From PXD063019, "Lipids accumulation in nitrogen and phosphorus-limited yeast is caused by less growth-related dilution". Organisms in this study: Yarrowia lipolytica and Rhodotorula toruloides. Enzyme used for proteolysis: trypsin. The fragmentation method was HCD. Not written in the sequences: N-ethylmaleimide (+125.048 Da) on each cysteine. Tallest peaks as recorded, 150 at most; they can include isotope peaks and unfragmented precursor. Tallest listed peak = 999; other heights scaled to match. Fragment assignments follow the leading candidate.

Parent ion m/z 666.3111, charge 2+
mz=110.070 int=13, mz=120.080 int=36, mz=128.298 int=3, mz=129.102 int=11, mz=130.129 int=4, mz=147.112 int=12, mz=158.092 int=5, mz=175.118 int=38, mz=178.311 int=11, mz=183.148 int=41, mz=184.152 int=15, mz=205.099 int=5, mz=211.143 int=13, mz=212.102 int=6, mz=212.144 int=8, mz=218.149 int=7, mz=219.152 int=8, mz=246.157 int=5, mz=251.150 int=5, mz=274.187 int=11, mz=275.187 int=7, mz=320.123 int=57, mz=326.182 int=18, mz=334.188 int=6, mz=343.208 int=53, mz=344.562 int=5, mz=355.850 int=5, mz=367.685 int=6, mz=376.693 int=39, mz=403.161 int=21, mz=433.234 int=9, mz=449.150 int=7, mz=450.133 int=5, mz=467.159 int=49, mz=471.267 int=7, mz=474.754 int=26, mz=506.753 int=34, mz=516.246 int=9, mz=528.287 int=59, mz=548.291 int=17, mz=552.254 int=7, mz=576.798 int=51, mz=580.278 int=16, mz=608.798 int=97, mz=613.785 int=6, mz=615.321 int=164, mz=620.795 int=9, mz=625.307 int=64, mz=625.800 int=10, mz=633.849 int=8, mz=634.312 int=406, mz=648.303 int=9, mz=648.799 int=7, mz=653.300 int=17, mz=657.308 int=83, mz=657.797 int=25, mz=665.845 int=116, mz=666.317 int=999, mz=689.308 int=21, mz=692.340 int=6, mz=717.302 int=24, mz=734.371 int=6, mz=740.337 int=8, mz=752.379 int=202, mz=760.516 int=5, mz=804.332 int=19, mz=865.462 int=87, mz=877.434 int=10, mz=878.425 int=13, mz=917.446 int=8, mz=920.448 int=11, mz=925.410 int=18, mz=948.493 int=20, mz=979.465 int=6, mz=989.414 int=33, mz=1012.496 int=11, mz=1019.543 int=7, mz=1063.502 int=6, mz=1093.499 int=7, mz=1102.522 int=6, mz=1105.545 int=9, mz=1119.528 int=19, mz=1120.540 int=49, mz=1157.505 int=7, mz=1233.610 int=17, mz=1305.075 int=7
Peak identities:
175.12 → y1 +R
246.16 → y2 +A
343.21 → y3 +P
471.27 → y4 +Q
528.29 → y5 +G
615.32 → y6 +S
752.38 → y7 +H
376.69 → y7++
865.46 → y8 +L
433.23 → y8++
1012.50 → y9 +M[Oxidation]
506.75 → y9++
608.80 → y11++ +GF
320.12 → b3 +DGF
467.16 → b4 +M[Oxidation]
717.30 → b6 +LH
804.33 → b7 +S
989.41 → b9 +GQ
1157.51 → b11 +PA
158.09 → y1-NH3
326.18 → y3-NH3
734.37 → y7-H2O
367.69 → y7-H2O++
948.49 → y9-CH4SO
474.75 → y9-CH4SO++
576.80 → y11-CH4SO++
403.16 → b4-CH4SO
449.15 → b4-H2O
516.25 → b5-CH4SO
653.30 → b6-CH4SO
740.34 → b7-CH4SO
925.41 → b9-CH4SO
1093.50 → b11-CH4SO
689.31 → a6
634.31 → parent-CH4SO++
657.31 → parent-H2O++
657.80 → parent-NH3++
205.10 → internal GF
251.15 → internal LH
110.07 → immonium H
120.08 → immonium F
Call: DGFM[Oxidation]LHSGQPAR, probability 0.99
Mods: oxidation on M4; Molecular formula: C56H86N18O18S; Mass error: -0.9 ppm; Backbone bonds with an ion: 10 of 11; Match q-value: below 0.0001; Observed mass: 1330.608 Da; Specificity: one end was not made by the enzyme; Stretches of unproven order: G2-F3